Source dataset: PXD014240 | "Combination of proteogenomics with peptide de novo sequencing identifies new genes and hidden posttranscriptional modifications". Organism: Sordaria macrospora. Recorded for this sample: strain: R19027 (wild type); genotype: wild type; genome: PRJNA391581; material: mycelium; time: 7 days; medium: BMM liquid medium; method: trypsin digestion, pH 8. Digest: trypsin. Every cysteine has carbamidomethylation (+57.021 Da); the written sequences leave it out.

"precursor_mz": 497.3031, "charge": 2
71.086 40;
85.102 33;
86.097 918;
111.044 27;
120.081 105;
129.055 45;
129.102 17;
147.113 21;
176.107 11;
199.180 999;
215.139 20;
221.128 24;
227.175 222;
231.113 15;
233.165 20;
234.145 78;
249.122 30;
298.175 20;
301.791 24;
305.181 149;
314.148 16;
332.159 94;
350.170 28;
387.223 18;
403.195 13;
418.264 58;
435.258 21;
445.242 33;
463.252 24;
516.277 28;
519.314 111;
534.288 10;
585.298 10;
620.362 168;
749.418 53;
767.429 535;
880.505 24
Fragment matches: [(147.11, "y1"), (234.15, "y2"), (305.18, "y3"), (418.26, "y4"), (519.31, "y5"), (620.36, "y6"), (767.43, "y7"), (880.51, "y8"), (227.18, "b2"), (129.10, "y1-H2O"), (749.42, "y7-H2O"), (199.18, "a2"), (215.14, "internal TI"), (221.13, "internal FT-CO"), (231.11, "internal FT-H2O"), (249.12, "internal FT"), (332.16, "internal FTT-H2O"), (350.17, "internal FTT"), (387.22, "internal TTIA"), (463.25, "internal IFTT"), (86.10, "imm. L/I"), (120.08, "imm. F")]
Putative peptide: LIFTTIASK
Est. probability: 0.99
PTMs: none; Bonds covered: 8 of 8; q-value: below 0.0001; Protein's organism: Sordaria macrospora; Neutral mass: 992.592 Da; Order not shown by the fragments: none